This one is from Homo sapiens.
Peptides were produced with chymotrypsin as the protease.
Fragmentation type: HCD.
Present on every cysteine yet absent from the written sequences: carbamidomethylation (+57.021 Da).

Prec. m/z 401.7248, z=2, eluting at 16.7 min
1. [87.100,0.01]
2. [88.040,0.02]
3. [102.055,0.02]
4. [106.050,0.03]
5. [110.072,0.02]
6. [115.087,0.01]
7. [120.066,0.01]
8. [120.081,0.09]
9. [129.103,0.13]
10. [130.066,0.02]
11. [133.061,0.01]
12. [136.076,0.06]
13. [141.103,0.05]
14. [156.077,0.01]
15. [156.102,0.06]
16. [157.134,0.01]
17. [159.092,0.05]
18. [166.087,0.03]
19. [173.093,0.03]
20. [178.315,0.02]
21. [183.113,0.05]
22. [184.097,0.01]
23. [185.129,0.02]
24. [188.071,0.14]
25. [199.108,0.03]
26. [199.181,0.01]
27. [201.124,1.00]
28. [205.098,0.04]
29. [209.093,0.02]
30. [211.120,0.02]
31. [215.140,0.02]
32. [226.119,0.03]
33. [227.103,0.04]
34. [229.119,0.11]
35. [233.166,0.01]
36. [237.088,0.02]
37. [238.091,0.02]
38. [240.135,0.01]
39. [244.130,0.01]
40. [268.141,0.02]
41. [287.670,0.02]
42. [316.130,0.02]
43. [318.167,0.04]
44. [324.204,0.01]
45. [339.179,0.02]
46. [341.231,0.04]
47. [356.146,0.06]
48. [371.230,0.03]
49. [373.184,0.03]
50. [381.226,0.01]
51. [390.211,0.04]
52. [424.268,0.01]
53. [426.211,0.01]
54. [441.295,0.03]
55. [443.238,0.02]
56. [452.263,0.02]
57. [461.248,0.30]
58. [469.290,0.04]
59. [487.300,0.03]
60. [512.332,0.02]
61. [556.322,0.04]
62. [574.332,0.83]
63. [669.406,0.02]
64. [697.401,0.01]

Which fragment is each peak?
y1 at 106.05 | y4 at 390.21 | y5 at 461.25 | y6 at 574.33 | y6++ at 287.67 | b2 at 229.12 | b7 at 697.40 | y4-NH3 at 373.18 | y5-H2O at 443.24 | y6-H2O at 556.32 | y7-H2O at 669.41 | a1 at 88.04 | a2 at 201.12 | int. LA-CO at 157.13 | int. LA at 185.13 | int. LAR at 341.23

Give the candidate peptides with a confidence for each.
DILARGAS (fairly confident)

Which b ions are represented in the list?
b2 and b7.

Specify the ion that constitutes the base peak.
Identity of m/z 201.124: a2 - the first 2 residues (DI), charge 1+, minus CO.

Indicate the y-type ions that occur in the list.
y1, y4, y5 and y6.

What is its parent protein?
Beta-galactosidase (GLB1, P16278), residues 295 to 302.